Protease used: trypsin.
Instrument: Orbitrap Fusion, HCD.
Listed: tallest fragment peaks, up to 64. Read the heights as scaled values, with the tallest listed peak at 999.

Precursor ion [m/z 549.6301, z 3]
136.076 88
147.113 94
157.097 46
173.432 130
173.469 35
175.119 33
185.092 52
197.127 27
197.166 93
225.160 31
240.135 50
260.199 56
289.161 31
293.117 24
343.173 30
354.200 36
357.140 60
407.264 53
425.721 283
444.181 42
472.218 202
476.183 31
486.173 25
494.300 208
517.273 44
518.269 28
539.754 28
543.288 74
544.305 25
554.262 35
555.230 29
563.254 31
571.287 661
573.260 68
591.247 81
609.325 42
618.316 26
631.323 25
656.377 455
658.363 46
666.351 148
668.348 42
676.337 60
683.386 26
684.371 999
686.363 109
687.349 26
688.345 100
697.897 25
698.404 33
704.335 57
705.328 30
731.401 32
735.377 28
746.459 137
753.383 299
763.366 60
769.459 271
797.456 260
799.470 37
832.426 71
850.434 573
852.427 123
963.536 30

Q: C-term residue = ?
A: It is lysine (K).

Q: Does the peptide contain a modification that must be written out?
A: Yes, specifically deamidation on N11.

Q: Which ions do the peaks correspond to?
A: y1 = 147.113, internal-PS-CO = 157.097, internal-PS = 185.092, y2 = 260.199, b3 = 343.173, internal-PSGN[Deamidated] = 357.140, y3 = 407.264, y8++ = 425.721, b4 = 472.218, y4 = 494.300, a5 = 543.288, b5-NH3 = 554.262, b5 = 571.287, internal-PSGN[Deamidated]SF = 591.247, y5 = 609.325, a6 = 656.377, y6 = 666.351, b6 = 684.371, y7-H2O = 735.377, y7 = 753.383, a7 = 769.459, b7 = 797.456, y8-H2O = 832.426, y8 = 850.434, b9-H2O = 963.536

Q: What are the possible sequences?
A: RGEEVIIPSGN[Deamidated]SFIK
ID confidence: secure
Lower-ranked matches: none in contention